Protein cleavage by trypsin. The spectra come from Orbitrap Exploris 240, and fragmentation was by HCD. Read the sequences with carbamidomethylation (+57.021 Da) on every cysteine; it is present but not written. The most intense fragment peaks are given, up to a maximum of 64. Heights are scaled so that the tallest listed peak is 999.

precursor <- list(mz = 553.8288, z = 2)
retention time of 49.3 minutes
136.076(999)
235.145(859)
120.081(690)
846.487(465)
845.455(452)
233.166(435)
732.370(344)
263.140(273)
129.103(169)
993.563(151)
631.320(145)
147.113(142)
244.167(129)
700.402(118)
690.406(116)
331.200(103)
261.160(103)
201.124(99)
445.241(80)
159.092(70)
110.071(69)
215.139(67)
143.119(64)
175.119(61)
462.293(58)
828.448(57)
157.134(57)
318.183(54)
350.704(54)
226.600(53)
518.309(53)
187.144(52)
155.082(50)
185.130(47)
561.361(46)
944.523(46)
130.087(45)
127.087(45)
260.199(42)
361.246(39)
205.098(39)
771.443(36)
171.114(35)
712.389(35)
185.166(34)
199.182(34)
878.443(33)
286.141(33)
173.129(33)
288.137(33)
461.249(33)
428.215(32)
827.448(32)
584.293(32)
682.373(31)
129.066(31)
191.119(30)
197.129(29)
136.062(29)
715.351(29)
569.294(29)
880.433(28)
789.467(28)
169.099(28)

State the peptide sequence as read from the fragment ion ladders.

The precursor's neutral mass is 1105.643 Da, given m/z 553.8288 and charge 2+.

From a start of water plus a proton (19.018), the y ions read from the C-terminal end:
y1 147.113: +128.095 = K
y2 260.199: +113.086 = L/I
y3 361.246: +101.047 = T
y4 462.293: +101.047 = T
y5 561.361: +99.068 = V
y6 690.406: +129.045 = E
y7 789.467: +99.061 = V
y8 846.487: +57.020 = G
y9 993.563: +147.076 = F
Remainder from the last y ion to MH+: 113.09 = L/I

b ions in order from the N-terminus, measured from a proton (1.007):
b2 261.160: +260.153 = a gap, perhaps F + L/I
b3 318.183: +57.023 = G

The matched peptide reads IFGVEVTTLK and has a calculated mass of 1105.638 Da. The mass differences alone cannot distinguish L from I.

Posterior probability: 99%
Peaks accounted for: 147.113 = y1, 260.199 = y2, 361.246 = y3, 462.293 = y4, 561.361 = y5, 690.406 = y6, 789.467 = y7, 846.487 = y8, 993.563 = y9, 261.160 = b2, 318.183 = b3, 129.103 = y1-H2O, 130.087 = y1-NH3, 233.166 = a2, 286.141 = int GVE, 120.081 = immonium F